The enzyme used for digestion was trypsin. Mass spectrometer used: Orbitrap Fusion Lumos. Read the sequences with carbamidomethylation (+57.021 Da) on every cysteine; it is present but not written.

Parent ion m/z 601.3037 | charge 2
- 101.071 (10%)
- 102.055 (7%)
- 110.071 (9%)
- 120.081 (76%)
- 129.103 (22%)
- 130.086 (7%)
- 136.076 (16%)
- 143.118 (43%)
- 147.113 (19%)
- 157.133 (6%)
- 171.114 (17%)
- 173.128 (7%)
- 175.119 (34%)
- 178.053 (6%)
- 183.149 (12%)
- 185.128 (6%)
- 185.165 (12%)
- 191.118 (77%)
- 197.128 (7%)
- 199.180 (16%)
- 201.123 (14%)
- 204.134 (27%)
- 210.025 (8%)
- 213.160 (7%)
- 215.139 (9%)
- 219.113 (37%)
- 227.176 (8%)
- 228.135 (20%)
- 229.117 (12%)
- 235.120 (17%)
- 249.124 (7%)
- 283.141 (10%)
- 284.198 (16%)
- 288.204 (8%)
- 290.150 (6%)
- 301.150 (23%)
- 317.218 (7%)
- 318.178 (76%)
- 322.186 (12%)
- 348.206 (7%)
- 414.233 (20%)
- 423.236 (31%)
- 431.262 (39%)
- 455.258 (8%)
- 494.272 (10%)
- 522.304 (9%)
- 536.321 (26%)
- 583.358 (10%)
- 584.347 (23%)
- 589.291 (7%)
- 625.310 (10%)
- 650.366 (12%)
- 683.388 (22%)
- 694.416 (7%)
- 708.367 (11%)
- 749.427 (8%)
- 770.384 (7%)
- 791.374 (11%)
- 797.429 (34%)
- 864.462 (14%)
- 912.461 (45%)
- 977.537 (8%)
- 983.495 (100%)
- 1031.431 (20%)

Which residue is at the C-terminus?
The residue is arginine (R).

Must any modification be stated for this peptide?
No, nothing to report.

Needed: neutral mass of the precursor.
Neutral mass: 1200.593 Da; formula: (m/z − 1.00728) × 2.

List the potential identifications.
AFADNFITFR
Probability correct: 99%

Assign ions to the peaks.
{"y1": 175.119, "y2": 322.186, "y3": 423.236, "y4": 536.321, "y5": 683.388, "y6": 797.429, "y7": 912.461, "y8": 983.495, "b2": 219.113, "b3": 290.150, "a2": 191.118, "int(IT-H2O)": 197.128, "int(IT)": 215.139, "int(TF)": 249.124, "immonium F": 120.081}

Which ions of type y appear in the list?
y1, y2, y3, y4, y5, y6, y7 and y8.

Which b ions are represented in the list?
b2 and b3.

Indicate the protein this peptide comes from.
Uroporphyrin-III C-methyltransferase, putative (VC_0118, Q9KVM3), residues 277 to 286.

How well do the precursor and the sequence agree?
The calculated m/z equals 601.3037; accordingly, the error equals +0.1 ppm.